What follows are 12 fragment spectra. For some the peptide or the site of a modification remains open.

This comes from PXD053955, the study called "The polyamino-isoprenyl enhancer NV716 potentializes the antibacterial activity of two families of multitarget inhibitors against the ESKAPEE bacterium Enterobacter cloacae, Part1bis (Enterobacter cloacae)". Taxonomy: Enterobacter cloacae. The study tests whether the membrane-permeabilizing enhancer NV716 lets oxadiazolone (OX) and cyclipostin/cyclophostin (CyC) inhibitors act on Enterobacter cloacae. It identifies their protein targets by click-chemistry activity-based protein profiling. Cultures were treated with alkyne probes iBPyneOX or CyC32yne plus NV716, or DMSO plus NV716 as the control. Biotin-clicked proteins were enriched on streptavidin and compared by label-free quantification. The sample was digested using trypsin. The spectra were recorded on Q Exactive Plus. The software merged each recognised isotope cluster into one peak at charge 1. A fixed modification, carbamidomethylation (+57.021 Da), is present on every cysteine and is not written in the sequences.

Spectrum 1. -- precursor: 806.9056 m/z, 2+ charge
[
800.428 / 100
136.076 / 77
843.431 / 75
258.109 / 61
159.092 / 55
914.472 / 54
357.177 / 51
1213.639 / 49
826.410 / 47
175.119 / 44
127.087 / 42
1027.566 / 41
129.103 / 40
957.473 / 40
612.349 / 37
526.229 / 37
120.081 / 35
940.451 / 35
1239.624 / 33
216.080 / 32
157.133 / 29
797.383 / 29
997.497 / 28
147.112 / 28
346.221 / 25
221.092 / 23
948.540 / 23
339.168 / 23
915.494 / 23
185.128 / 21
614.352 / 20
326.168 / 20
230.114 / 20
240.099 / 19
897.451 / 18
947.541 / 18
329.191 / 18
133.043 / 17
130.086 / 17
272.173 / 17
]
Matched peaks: y(1) at 175.119, y(2) at 346.221, y(7) at 843.431, y(8) at 957.473, b(2) at 258.109, b(3) at 357.177, y(2)-NH3 at 329.191, y(7)-NH3 at 826.410, y(8)-NH3 at 940.451, y(10)-NH3 at 1239.624, b(2)-H2O at 240.099, b(3)-H2O at 339.168, b(4)-NH3 at 526.229, a(2) at 230.114, imm. W at 159.092
Possible peptides: {"QEVWLNPVDADK(carb)R": "fairly high"}

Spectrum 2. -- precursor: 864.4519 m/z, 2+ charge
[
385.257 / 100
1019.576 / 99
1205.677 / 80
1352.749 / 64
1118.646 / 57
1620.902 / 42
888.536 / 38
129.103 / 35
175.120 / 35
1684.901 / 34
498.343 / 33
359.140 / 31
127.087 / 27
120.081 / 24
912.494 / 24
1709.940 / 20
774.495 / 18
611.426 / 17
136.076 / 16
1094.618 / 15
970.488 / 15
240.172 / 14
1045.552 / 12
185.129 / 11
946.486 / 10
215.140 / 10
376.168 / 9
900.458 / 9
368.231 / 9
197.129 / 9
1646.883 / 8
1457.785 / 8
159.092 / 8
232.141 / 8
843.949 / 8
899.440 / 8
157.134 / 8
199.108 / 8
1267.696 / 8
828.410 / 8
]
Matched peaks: y(1) at 175.120, y(3) at 385.257, y(4) at 498.343, y(5) at 611.426, y(6) at 774.495, y(7) at 888.536, y(8) at 1019.576, y(9) at 1118.646, y(10) at 1205.677, y(11) at 1352.749, b(3) at 376.168, y(3)-NH3 at 368.231, b(3)-NH3 at 359.140, imm. F at 120.081, imm. Y at 136.076
Possible peptides: {"K(carb)GM(ox)FSVMNYLLPLR": "medium", "(carb)-KGM(ox)FSVMNYLLPLR": "very low"}

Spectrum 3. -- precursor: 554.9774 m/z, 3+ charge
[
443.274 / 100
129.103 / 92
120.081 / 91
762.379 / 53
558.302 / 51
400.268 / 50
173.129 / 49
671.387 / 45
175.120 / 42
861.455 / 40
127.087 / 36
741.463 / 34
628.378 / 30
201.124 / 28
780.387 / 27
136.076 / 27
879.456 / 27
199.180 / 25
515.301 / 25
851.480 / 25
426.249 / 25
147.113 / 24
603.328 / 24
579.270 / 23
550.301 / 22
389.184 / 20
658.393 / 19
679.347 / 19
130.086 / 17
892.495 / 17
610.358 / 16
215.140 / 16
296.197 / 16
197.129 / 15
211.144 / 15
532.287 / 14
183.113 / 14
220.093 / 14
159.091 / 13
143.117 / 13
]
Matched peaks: y(1) at 175.120, y(3) at 443.274, y(4) at 558.302, y(5) at 671.387, b(5) at 550.301, b(6) at 679.347, b(7) at 780.387, b(8) at 879.456, y(3)-NH3 at 426.249, b(5)-H2O at 532.287, b(7)-H2O at 762.379, b(8)-H2O at 861.455
Possible peptides: {"EHLGIETVLIDPK(carb)R": "fairly high"}

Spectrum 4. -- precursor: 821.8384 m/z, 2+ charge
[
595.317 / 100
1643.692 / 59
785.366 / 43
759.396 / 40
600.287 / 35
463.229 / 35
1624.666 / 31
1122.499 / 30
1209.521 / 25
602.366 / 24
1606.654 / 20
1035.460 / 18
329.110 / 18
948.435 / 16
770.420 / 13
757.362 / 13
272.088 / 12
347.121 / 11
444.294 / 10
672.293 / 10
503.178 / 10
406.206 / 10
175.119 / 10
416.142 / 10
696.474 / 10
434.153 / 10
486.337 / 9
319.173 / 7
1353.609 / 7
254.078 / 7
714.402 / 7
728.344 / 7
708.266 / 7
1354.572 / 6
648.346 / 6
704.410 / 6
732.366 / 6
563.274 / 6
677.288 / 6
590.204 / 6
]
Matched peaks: y(1) at 175.119, y(3) at 319.173, y(4) at 406.206, y(5) at 463.229, y(6) at 600.287, y(7) at 728.344, y(8) at 785.366, y(9) at 948.435, y(10) at 1035.460, y(11) at 1122.499, y(12) at 1209.521, y(14)++ at 677.288, b(4) at 347.121, b(5) at 434.153, b(3)-H2O at 272.088, b(4)-H2O at 329.110, b(5)-H2O at 416.142, b(6)-H2O at 503.178, b(7)-H2O at 590.204
Possible peptides: {"(fo)-SSSGSSSSYGQHGSGSR": "low", "S(fo)SSGSSSSYGQHGSGSR": "very low", "SS(fo)SGSSSSYGQHGSGSR": "very low", "SSS(fo)GSSSSYGQHGSGSR": "very low"}

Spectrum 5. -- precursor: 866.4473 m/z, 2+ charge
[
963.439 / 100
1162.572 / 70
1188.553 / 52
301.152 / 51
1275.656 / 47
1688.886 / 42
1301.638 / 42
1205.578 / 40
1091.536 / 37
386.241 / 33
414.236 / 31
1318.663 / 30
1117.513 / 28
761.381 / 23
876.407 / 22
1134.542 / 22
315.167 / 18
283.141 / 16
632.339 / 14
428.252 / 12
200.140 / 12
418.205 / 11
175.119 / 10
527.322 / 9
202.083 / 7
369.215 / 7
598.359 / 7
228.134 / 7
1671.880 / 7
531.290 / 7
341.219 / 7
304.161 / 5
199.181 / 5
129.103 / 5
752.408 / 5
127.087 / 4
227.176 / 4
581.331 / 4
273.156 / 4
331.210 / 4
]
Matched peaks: y(1) at 175.119, y(2) at 304.161, y(3) at 418.205, y(4) at 531.290, y(5) at 632.339, y(6) at 761.381, y(7) at 876.407, y(8) at 963.439, y(9) at 1134.542, y(10) at 1205.578, y(11) at 1318.663, b(3) at 301.152, b(4) at 414.236, b(5) at 527.322, b(6) at 598.359, y(9)-NH3 at 1117.513, y(10)-NH3 at 1188.553, y(11)-NH3 at 1301.638, b(3)-H2O at 283.141, b(6)-NH3 at 581.331, a(3) at 273.156, a(4) at 386.241, IL-CO internal at 199.181, NI-CO internal at 200.140, SN internal at 202.083, IL internal at 227.176, NI internal at 228.134, SNI internal at 315.167, NIL internal at 341.219, SNIL internal at 428.252
Possible peptides: {"VSNILAK(carb)SDETLNER": "fairly high"}

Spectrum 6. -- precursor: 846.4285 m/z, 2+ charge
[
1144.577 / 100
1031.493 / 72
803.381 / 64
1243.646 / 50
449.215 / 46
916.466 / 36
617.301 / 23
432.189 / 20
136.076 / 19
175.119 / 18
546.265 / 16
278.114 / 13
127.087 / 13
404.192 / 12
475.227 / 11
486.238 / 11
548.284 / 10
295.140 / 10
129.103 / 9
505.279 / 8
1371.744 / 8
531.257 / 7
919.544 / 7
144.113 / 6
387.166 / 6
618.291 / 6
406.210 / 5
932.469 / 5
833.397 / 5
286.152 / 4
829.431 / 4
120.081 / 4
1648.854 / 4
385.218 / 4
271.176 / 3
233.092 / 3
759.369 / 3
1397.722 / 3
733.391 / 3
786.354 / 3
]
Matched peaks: y(1) at 175.119, y(3) at 404.192, y(4) at 475.227, y(5) at 546.265, y(6) at 617.301, y(7) at 803.381, y(8) at 916.466, y(9) at 1031.493, y(10) at 1144.577, y(11) at 1243.646, b(2) at 278.114, b(3) at 449.215, b(4) at 548.284, b(13)++ at 759.369, y(3)-NH3 at 387.166, y(7)-NH3 at 786.354, y(12)-NH3 at 1397.722, b(3)-NH3 at 432.189, b(4)-NH3 at 531.257, K(carb)V internal at 271.176, NK(carb) internal at 286.152, NK(carb)V internal at 385.218, DIWA internal at 486.238, imm. Y at 136.076
Possible peptides: {"YNK(carb)VIDIWAAANDR": "fairly high"}

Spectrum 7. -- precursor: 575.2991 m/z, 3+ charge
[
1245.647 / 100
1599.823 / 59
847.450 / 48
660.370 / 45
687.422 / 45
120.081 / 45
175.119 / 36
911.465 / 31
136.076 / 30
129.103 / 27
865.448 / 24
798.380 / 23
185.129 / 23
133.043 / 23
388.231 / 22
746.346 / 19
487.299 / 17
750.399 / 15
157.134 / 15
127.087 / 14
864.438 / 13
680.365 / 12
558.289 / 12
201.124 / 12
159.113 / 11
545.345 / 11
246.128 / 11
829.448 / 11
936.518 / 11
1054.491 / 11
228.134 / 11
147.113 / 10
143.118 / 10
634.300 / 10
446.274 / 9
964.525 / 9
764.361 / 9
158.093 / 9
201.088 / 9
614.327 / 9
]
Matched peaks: y(1) at 175.119, y(3) at 388.231, y(4) at 487.299, y(6) at 687.422, y(7) at 847.450, b(6) at 764.361, y(1)-NH3 at 158.093, y(7)-H2O at 829.448, b(6)-H2O at 746.346, imm. C(cam) at 133.043, imm. Y at 136.076
Possible peptides: {"YK(carb)QAETLCLSVVNR": "very low", "(carb)-YKQAETLCLSVVNR": "very low"}

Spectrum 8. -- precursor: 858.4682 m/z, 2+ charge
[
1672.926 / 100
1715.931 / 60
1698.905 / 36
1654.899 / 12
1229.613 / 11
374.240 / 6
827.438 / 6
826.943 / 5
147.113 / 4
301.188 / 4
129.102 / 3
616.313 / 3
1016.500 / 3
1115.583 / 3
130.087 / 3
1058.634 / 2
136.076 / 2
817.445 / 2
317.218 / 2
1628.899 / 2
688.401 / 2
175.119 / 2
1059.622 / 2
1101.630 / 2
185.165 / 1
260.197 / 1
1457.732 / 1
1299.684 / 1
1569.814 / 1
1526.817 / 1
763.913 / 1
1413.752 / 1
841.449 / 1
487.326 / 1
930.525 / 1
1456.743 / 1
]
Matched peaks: y(1) at 147.113, y(2) at 260.197, y(3) at 317.218, y(4) at 374.240, y(5) at 487.326, y(7) at 688.401, y(8) at 817.445, y(9) at 930.525, y(10) at 1101.630, b(10) at 1229.613, b(13) at 1456.743, b(14) at 1569.814, y(1)-H2O at 129.102, y(1)-NH3 at 130.087, p at 1715.931
Possible peptides: {"TRELDK(carb)LENSLGGIK": "very low", "(carb)-TRELDKLENSLGGIK": "very low"}

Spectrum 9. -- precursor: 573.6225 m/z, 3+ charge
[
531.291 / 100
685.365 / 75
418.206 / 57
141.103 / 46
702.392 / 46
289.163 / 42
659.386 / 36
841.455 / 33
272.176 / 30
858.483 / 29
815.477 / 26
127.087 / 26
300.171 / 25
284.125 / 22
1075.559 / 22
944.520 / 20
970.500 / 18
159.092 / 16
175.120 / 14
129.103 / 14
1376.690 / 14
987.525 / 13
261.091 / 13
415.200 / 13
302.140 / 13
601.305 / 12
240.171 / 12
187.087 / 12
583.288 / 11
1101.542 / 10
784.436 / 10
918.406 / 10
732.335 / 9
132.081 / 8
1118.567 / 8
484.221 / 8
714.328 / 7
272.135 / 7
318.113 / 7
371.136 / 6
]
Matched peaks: y(1) at 175.120, y(2) at 289.163, y(3) at 418.206, y(4) at 531.291, y(5) at 702.392, y(7) at 858.483, y(8) at 987.525, y(9) at 1118.567, b(2) at 300.171, b(3) at 415.200, b(5) at 601.305, b(6) at 732.335, b(8) at 918.406, y(2)-NH3 at 272.135, y(5)-NH3 at 685.365, y(6)-NH3 at 784.436, y(7)-NH3 at 841.455, y(8)-NH3 at 970.500, y(9)-NH3 at 1101.542, b(4)-H2O at 484.221, b(5)-H2O at 583.288, b(6)-H2O at 714.328, a(2) at 272.176, ME internal at 261.091, MEG internal at 318.113, imm. W at 159.092
Possible peptides: {"LWDSVMEGVK(carb)LENR": "fairly high"}

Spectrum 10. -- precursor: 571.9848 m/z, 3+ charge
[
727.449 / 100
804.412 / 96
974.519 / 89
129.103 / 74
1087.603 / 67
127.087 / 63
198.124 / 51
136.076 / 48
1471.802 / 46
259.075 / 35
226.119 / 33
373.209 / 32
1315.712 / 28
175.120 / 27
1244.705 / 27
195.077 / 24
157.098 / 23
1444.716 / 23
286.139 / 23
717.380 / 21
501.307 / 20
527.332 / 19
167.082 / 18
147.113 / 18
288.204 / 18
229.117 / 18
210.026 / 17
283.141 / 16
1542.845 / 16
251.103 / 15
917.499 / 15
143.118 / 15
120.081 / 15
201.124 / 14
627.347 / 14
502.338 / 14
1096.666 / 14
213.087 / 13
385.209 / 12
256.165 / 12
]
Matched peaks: y(1) at 147.113, y(3) at 373.209, y(4) at 501.307, y(6) at 717.380, y(7) at 804.412, y(8) at 917.499, y(9) at 974.519, y(10) at 1087.603, y(12) at 1315.712, y(14) at 1471.802, y(15) at 1542.845, b(6) at 627.347, y(1)-H2O at 129.103, b(2)-NH3 at 226.119, b(3)-NH3 at 283.141, GV internal at 157.098, IS internal at 201.124, VE internal at 229.117, GVE internal at 286.139, GVEV internal at 385.209
Possible peptides: {"K(carb)AGVEVLGISTDKPEK": "low", "(carb)-KAGVEVLGISTDKPEK": "very low"}

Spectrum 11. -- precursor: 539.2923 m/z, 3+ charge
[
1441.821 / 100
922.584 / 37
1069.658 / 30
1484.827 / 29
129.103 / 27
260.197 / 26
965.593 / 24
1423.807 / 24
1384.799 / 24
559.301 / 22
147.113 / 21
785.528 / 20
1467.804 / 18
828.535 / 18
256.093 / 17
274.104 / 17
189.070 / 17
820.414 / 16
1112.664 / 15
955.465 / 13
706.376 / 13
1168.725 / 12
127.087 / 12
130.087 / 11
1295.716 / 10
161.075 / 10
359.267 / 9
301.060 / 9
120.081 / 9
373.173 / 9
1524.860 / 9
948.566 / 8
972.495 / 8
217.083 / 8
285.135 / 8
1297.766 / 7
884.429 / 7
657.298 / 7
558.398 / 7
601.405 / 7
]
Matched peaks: -
Possible peptides: no confident match

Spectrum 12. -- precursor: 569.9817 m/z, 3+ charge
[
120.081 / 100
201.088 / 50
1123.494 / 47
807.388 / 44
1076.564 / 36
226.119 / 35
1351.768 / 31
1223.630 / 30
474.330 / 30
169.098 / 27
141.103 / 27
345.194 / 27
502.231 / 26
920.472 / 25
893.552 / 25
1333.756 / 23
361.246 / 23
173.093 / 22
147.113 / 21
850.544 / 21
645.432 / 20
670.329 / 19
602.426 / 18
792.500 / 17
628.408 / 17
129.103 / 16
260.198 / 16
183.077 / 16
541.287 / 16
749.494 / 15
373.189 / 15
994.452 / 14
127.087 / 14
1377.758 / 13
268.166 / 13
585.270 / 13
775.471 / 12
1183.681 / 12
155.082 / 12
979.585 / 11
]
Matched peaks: -
Possible peptides: unassigned